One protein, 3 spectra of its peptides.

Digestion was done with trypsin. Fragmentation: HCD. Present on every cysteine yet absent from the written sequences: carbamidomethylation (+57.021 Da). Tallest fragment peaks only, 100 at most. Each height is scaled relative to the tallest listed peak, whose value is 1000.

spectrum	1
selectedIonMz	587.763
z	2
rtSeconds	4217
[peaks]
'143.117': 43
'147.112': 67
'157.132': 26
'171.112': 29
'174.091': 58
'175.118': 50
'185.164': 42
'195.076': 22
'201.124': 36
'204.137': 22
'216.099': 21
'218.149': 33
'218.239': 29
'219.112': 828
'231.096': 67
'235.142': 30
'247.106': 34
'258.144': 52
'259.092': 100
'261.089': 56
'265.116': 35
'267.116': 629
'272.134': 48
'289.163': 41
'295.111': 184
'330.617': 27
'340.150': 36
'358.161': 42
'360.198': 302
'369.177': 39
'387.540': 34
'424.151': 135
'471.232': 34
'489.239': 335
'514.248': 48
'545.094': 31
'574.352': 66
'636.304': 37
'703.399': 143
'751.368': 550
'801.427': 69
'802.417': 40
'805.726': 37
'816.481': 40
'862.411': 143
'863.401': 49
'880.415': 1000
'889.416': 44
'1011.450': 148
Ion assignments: [(175.12, "y1"), (289.16, "y3"), (360.20, "y4"), (489.24, "y5"), (751.37, "y7"), (880.42, "y8"), (1011.45, "y9"), (295.11, "b2"), (424.15, "b3"), (272.13, "y3-NH3"), (471.23, "y5-H2O"), (267.12, "a2"), (261.09, "ME internal")]
Best candidate: YMEYVEAGGR
Estimated probability: 0.99

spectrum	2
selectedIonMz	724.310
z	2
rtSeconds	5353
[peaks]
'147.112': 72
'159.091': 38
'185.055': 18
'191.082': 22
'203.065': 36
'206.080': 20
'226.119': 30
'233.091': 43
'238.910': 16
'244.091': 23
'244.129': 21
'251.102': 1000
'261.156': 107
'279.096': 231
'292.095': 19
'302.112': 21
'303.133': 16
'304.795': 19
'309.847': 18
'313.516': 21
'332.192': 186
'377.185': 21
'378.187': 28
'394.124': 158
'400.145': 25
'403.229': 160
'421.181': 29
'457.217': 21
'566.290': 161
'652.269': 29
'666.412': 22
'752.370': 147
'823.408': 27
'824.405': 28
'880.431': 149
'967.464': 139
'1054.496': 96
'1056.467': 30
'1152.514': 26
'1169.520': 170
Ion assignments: [(147.11, "y1"), (261.16, "y2"), (332.19, "y3"), (403.23, "y4"), (566.29, "y5"), (752.37, "y6"), (823.41, "y7"), (880.43, "y8"), (967.46, "y9"), (1054.50, "y10"), (1169.52, "y11"), (279.10, "b2"), (394.12, "b3"), (244.13, "y2-NH3"), (251.10, "a2"), (185.06, "DS-H2O internal"), (203.07, "DS internal"), (159.09, "imm. W"), (824.41, "y7 isotope")]
Best candidate: DYDSSGAWYAANK
Estimated probability: 0.99

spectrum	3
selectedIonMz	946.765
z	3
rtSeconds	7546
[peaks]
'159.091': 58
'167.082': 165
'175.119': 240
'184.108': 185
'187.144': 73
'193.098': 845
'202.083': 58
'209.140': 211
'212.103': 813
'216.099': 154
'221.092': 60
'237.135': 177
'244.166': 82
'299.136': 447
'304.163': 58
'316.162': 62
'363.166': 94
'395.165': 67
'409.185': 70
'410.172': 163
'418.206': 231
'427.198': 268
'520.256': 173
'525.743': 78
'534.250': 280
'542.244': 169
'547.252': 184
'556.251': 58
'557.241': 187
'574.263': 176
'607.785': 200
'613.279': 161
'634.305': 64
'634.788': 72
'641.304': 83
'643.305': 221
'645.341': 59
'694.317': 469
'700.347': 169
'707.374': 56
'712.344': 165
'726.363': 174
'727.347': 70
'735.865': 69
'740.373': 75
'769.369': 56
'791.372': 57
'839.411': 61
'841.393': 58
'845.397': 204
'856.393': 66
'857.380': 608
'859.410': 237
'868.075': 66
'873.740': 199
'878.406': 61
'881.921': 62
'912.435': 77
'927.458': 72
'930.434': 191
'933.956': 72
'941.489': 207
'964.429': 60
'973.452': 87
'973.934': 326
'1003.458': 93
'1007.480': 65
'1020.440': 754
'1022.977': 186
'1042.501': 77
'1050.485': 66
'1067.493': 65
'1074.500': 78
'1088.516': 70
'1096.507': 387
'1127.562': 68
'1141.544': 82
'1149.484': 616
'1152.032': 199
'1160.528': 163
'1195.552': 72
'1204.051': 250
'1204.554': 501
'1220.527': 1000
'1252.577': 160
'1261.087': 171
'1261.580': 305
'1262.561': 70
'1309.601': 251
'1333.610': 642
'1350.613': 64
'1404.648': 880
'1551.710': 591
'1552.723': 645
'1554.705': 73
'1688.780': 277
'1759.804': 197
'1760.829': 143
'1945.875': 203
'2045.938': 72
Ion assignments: [(175.12, "y1"), (304.16, "y2"), (418.21, "y3"), (547.25, "y4"), (694.32, "y5"), (857.38, "y6"), (1020.44, "y7"), (1149.48, "y8"), (1220.53, "y9"), (1333.61, "y10"), (1404.65, "y11"), (1551.71, "y12"), (1688.78, "y13"), (1759.80, "y14"), (1945.88, "y16"), (973.45, "y16++"), (1022.98, "y17++"), (1096.51, "y18++"), (1160.53, "y19++"), (1204.05, "y20++"), (1261.09, "y21++"), (1309.60, "y22++"), (221.09, "b2"), (845.40, "b16++"), (964.43, "y16-H2O++"), (1152.03, "y19-NH3++"), (1195.55, "y20-NH3++"), (1252.58, "y21-NH3++"), (193.10, "a2"), (184.11, "PN-CO internal"), (202.08, "NS internal"), (212.10, "PN internal"), (216.10, "SQ internal"), (299.14, "PNS internal"), (363.17, "SQF internal"), (395.17, "GEAH internal"), (574.26, "PNSQF internal"), (1204.55, "y20++ isotope"), (1261.58, "y21++ isotope"), (1552.72, "y12 isotope")]
Best candidate: GYPNSQFVGEAHFALAEYYFENER
Estimated probability: 0.99

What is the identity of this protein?
Adventurous gliding motility protein U (agmU, Q6MPL7, Bdellovibrio bacteriovorus).

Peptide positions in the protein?
GYPNSQFVGEAHFALAEYYFENER (231-254), DYDSSGAWYAANK (424-436), YMEYVEAGGR (845-854).

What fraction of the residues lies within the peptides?
Coverage = 47/1066 residues = 4%.